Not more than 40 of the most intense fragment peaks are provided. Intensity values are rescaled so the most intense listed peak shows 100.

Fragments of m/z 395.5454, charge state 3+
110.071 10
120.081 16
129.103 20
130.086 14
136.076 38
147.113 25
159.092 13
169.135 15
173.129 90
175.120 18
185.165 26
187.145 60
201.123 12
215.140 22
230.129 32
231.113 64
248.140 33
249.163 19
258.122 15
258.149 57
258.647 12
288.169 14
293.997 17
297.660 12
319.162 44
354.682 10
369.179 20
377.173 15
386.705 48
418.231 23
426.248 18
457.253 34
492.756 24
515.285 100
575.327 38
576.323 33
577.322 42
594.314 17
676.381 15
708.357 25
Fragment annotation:
175.120  y1
457.253  y4
594.314  y5
297.660  y5(2+)
708.357  y6
354.682  y6(2+)
492.756  y8(2+)
201.123  b2
173.129  a2
110.071  Imm-H
136.076  Imm-Y
Rank 1: SLYLNHGPQR 0.99
Modifications: none
Molecular formula: C52H81N17O15
Calculated monoisotopic mass: 1183.6098 Da
Precursor error: +3.8 ppm
Bond coverage: 5 of 9
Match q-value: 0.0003
Measured neutral mass: 1183.614 Da

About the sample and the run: Enzyme: trypsin. MS2 spectra: HCD, acquired on Orbitrap Fusion Lumos.